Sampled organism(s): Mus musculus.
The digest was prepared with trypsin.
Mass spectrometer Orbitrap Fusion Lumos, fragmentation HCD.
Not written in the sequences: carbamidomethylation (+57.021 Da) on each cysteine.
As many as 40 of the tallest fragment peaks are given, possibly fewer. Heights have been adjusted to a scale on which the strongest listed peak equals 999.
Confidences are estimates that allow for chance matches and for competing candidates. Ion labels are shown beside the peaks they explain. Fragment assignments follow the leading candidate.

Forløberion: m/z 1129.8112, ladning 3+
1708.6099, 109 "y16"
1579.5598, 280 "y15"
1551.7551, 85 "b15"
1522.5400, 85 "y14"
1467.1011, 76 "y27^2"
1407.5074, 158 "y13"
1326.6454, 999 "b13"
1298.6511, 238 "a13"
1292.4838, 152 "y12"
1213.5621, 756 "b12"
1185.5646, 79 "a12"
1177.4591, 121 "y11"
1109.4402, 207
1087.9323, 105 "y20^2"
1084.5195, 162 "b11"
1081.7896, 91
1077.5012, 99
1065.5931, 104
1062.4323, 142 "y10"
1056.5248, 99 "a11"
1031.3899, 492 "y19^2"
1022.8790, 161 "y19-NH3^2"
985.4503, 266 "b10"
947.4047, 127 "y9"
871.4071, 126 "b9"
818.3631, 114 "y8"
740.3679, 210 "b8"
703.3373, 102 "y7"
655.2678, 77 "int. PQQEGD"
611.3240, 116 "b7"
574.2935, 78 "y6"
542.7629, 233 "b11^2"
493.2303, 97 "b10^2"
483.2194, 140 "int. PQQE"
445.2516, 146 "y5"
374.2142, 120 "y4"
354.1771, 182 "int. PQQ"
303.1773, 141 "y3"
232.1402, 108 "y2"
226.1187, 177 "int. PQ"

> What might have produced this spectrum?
{"RGSPGGVEMNVELPQQEGDDDDDEDEEAAAGR": "99%"}

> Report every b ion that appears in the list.
b7, b8, b9, b10, b11, b12, b13 and b15.

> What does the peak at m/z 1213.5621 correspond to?
The signal at m/z 1213.5621 is annotated b12: the first 12 residues (RGSPGGVEMNVE), charge 1+.

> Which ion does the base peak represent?
Peak at m/z 1326.6454, assigned b13: the first 13 residues (RGSPGGVEMNVEL), charge 1+.